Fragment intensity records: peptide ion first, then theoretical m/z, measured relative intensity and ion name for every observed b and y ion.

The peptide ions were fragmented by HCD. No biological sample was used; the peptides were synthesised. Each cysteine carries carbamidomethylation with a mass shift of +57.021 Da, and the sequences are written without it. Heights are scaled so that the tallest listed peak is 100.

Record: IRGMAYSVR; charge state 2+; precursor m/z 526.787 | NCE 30
175.119 <100>(y1+) 270.192 <23>(b2+)
274.187 <3>(y2+) 361.219 <5>(y3+)
390.197 <3>(b7++) 470.245 <16>(y8++)
524.283 <11>(y4+) 529.292 <9>(b5+)
595.320 <15>(y5+) 692.355 <19>(b6+)
726.360 <11>(y6+) 779.387 <33>(b7+)
783.382 <97>(y7+) 878.455 <35>(b8+)

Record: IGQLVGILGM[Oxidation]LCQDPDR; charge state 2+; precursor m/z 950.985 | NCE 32
171.113 <8>(b2+) 175.119 <22>(y1+)
299.171 <100>(b3+) 387.199 <95>(y3+)
412.255 <25>(b4+) 502.226 <6>(y4+)
511.324 <8>(b5+) 568.345 <12>(b6+)
630.284 <6>(y5+) 681.429 <7>(b7+)
745.361 <1>(y13++) 790.315 <13>(y6+)
794.513 <2>(b8+) 903.399 <13>(y7+)
1050.434 <5>(y8+) 1107.456 <44>(y9+)
1220.540 <36>(y10+) 1333.624 <7>(y11+)
1390.645 <53>(y12+) 1489.714 <17>(y13+)
1602.798 <4>(y14+)

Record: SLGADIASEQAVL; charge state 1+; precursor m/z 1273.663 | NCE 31
201.123 <22>(b2+) 329.182 <23>(b4+)
444.209 <100>(b5+) 557.293 <59>(b6+)
628.330 <64>(b7+) 715.362 <35>(b8+)
844.405 <24>(b9+) 972.463 <31>(b10+)
1043.500 <62>(b11+)

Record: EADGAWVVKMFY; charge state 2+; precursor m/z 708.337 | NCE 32
182.081 <56>(y1+) 201.087 <19>(b2+)
316.114 <8>(b3+) 329.150 <54>(y2+)
373.135 <20>(b4+) 444.173 <28>(b5+)
460.190 <14>(y3+) 478.745 <3>(b9++)
486.754 <2>(y7++) 588.285 <100>(y4+)
630.252 <25>(b6+) 687.353 <64>(y5+)
729.320 <27>(b7+) 786.422 <37>(y6+)
828.389 <18>(b8+) 956.484 <4>(b9+)
972.501 <33>(y7+) 1043.538 <3>(y8+)
1087.524 <27>(b10+) 1100.560 <5>(y9+)
1215.587 <8>(y10+) 1234.593 <4>(b11+)

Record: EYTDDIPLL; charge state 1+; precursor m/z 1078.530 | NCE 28
245.186 <8>(y2+) 293.113 <11>(b2+)
342.239 <100>(y3+) 394.161 <5>(b3+)
455.323 <7>(y4+) 509.188 <5>(b4+)
624.215 <54>(b5+) 737.299 <32>(b6+)
834.352 <7>(b7+) 947.436 <4>(b8+)

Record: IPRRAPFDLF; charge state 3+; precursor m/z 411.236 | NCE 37
166.086 <24>(y1+) 262.177 <3>(b4++)
297.695 <1>(b5++) 419.756 <5>(b7++)
477.269 <100>(b8++)

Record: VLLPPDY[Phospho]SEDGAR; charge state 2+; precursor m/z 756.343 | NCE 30
175.119 <2>(y1+) 213.160 <11>(b2+)
303.178 <8>(y3+) 545.198 <17>(y9++)
593.724 <100>(y10++) 650.266 <3>(y11++)
992.336 <3>(y8+) 1089.388 <8>(y9+)
1186.441 <15>(y10+)

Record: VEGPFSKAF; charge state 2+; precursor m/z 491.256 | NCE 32
166.086 <37>(y1+) 229.118 <100>(b2+)
237.123 <9>(y2+) 286.140 <19>(b3+)
300.163 <2>(y5++) 348.689 <58>(y6++)
365.218 <32>(y3+) 377.200 <15>(y7++)
452.250 <53>(y4+) 530.261 <1>(b5+)
599.319 <40>(y5+) 696.372 <24>(y6+)
745.388 <2>(b7+) 753.393 <88>(y7+)
816.425 <6>(b8+) 882.436 <24>(y8+)